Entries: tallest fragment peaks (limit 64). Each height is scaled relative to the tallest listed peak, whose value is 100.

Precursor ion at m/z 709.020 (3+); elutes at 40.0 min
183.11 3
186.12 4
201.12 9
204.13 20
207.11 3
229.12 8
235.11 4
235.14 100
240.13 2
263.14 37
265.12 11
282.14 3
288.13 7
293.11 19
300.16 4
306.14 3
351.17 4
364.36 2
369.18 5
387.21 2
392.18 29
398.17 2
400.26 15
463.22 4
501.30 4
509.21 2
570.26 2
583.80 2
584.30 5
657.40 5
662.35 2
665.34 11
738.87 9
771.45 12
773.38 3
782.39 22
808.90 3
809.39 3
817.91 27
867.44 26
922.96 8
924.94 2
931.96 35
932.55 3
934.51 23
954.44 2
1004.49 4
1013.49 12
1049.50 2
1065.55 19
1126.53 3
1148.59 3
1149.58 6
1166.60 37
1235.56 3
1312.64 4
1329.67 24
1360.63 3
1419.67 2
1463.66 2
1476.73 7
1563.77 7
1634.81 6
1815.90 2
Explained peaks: 204.13 y2, 400.26 y4, 501.30 y5, 657.40 y6, 771.45 y7, 934.51 y8, 1065.55 y9, 1166.60 y10, 583.80 y10^2+, 1329.67 y11, 665.34 y11^2+, 1476.73 y12, 738.87 y12^2+, 1563.77 y13, 782.39 y13^2+, 1634.81 y14, 817.91 y14^2+, 867.44 y15^2+, 931.96 y16^2+, 1013.49 y17^2+, 263.14 b2, 392.18 b3, 186.12 y2-H2O, 1148.59 y10-H2O, 1149.58 y10-NH3, 1312.64 y11-NH3, 773.38 y13-H2O^2+, 808.90 y14-H2O^2+, 809.39 y14-NH3^2+, 922.96 y16-H2O^2+, 1004.49 y17-H2O^2+, 235.14 a2, 201.12 internal EV-CO, 207.11 internal SF-CO, 229.12 internal EV, 235.11 internal SF, 265.12 internal YT, 282.14 internal EVA-H2O, 288.13 internal ASF-H2O, 293.11 internal YE, 300.16 internal EVA, 306.14 internal ASF, 398.17 internal SFY, 463.22 internal YEVA
Rank 1: VYEVASFYTMYNRTPVGK (prob. 99%)
Modified residues: none
Elemental formula: C98H145N23O28S
Intensity explained: 92%
Backbone bonds with an ion: 15 of 17
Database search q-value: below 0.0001
Protein match: Uncharacterized protein (CTHT_0052320, G0SDM6)
Measured neutral mass: 2124.038 Da

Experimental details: Sample species: Thermochaetoides thermophila. Mitochondrial complex I was purified from the thermophilic fungus Chaetomium thermophilum for a cryo-EM structure study. A single proteomic run checks the protein composition of the purified complex. The sample: material: purified mitochondrial complex I. Protein digestion was performed with trypsin. Instrument: Orbitrap Fusion Lumos; fragmentation: HCD.